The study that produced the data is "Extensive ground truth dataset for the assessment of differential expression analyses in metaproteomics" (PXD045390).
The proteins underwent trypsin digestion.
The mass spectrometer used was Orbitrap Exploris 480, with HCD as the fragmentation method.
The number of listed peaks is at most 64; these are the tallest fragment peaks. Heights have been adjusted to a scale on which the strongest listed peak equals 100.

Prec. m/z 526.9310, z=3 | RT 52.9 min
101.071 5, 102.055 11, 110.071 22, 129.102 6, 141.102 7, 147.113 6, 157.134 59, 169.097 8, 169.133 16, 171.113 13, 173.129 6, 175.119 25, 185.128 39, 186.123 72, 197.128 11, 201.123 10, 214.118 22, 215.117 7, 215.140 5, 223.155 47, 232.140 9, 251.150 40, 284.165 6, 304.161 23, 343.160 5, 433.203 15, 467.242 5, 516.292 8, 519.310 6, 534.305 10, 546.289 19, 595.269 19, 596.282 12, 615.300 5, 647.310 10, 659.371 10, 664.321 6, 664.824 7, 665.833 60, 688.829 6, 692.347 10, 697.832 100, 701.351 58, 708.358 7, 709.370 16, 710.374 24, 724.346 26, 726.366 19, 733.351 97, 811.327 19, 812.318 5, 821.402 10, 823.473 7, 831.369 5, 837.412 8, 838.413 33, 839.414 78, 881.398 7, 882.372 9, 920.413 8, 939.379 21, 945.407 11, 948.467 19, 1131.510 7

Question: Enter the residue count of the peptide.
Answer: A total of 13 residues.

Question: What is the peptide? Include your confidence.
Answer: {"IATSRDEM(ox)ILEER": 0.99}

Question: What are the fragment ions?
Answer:
y11++	697.832
y12++	733.351
y11-CH4SO++	665.833
a2	157.134
y12-CH4SO++	701.351
b2	185.128
y12-H2O++	724.346
y1	175.119
y2	304.161
y4	546.289
y3	433.203
immonium E	102.055
y10++	647.310
y5	659.371
b8	920.413
y11-H2O++	688.829
Probable second peptide in the scan: HIPVSVNEDM(ox)VGHK, 3+, precursor 526.60. Ions: y1 147.113, b2 251.150, b5 534.305, y7 831.369, y8 945.407, y10 1131.510